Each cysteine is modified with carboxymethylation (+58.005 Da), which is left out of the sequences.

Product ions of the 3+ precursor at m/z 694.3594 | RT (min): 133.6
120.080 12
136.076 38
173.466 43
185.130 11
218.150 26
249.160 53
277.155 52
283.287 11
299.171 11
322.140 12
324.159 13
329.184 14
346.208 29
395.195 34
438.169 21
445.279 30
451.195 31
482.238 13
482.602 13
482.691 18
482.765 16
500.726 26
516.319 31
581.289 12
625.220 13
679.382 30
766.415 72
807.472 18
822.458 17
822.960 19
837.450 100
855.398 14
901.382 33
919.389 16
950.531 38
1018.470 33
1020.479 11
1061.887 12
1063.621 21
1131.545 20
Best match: IYCPPEASVLLASYAVQAK
Reliability: confident, 99%
Alternatives: n/a
Modifications: only the fixed ones; Chemical formula: C95H149N21O29S; Precursor neutral mass: 2080.056 Da; Residues the ladder does not order: I1-Y2, P4-S8, A18-K19
Fragment annotation: 218.150 = y2, 346.208 = y3, 445.279 = y4, 516.319 = y5, 679.382 = y6, 766.415 = y7, 837.450 = y8, 950.531 = y9, 1063.621 = y10, 822.458 = y16 2+, 277.155 = b2, 438.169 = b3, 919.389 = b8, 1018.470 = b9, 1131.545 = b10, 329.184 = y3-NH3, 901.382 = b8-H2O, 249.160 = a2, 185.130 = LA internal, 299.171 = AVQ internal, 322.140 = ASY internal, 324.159 = PPE internal, 395.195 = PPEA internal, 136.076 = Imm-Y, 822.960 = y16 2+ iso1

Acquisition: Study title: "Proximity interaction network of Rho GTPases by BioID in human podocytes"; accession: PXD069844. The sample under study is from Homo sapiens. The sample: material: immortalized podocytes, streptavidin pulldown; treatment: BioID bait Rac1; genotype: nucleotide-free mutant. The peptides result from digestion with trypsin. For these measurements the instrument was Orbitrap Fusion.